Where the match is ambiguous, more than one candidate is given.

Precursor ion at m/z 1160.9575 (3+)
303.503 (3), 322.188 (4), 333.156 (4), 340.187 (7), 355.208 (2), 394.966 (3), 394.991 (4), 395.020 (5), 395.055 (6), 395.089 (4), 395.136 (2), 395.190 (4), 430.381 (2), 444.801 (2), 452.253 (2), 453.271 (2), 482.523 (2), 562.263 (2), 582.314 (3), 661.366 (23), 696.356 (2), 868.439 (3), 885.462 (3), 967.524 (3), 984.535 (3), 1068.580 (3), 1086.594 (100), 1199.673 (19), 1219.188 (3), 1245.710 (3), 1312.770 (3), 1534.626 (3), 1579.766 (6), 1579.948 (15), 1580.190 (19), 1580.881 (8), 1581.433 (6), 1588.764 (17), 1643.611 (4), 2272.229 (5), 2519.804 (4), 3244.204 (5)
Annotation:
ion	m/z
y2	322.188
y5	661.366
y9	1086.594
y10	1199.673
y11	1312.770
b8	885.462
b9	984.535
y9-H2O	1068.580
b8-NH3	868.439
b9-NH3	967.524
internal-PIE	340.187
internal-PIEL	453.271
internal-PIELE	582.314
Proposed sequence: TLNSQLEVVLDQPIELEC[Carbamidomethyl]SIIPTNIPIEFR - 60%
Neutral mass: 3479.851 Da

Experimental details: The sample was taken from Schistosoma mansoni. Conditions of this sample: material: esophageal fragment; time: adult, 45 days after mouse infection. Peptides were produced with trypsin as the protease.